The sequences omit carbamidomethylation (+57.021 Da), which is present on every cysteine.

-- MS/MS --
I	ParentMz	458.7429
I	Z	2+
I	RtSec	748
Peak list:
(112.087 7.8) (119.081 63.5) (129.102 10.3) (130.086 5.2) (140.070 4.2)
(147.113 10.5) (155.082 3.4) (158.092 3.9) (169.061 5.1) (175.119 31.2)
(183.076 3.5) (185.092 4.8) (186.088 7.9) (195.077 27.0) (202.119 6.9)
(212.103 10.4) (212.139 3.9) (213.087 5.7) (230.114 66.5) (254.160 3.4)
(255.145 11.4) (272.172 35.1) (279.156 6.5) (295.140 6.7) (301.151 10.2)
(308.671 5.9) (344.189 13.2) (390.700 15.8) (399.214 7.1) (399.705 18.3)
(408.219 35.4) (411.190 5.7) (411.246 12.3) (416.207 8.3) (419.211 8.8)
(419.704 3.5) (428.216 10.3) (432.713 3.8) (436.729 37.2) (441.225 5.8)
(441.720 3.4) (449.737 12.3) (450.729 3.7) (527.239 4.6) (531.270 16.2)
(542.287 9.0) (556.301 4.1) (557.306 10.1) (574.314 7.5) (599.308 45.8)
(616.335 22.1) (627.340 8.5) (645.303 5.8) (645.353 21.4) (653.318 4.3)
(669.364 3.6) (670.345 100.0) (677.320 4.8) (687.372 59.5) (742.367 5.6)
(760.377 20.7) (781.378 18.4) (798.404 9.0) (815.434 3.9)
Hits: {"TQAGMRPR": "98%"}
Molecular formula: C36H65N15O11S
Matched intensity: 58%
Protein's organism: Homo sapiens
Stretches of unproven order: G4-R6
Assigned peaks: 112.087 [imm(R-NH3)] | 158.092 [y1-NH3+] | 175.119 [y1+] | 202.119 [a2+] | 212.103 [b2-H2O+] | 213.087 [b2-NH3+] | 230.114 [b2+] | 254.160 [y2-H2O+] | 255.145 [y2-NH3+] | 272.172 [y2+] | 301.151 [b3+] | 308.671 [y5++] | 344.189 [y6++] | 399.705 [y7-NH3++] | 408.219 [y7++] | 411.246 [y3-NH3+] | 416.207 [AGMR internal] | 449.737 [prec-H2O++] | 542.287 [y4-NH3+] | 599.308 [y5-NH3+] | 616.335 [y5+] | 670.345 [y6-NH3+] | 687.372 [y6+] | 742.367 [b7+] | 798.404 [y7-NH3+] | 815.434 [y7+]

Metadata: Biological source: Homo sapiens. Sample details: clinical group: histologically normal; time: adult; material: adrenal gland; extract: SDS-PAGE gel protein fractionation; method: gel fractionation, LTQ Orbitrap Elite; fraction: 04. Digested with trypsin. The fragments were produced by HCD.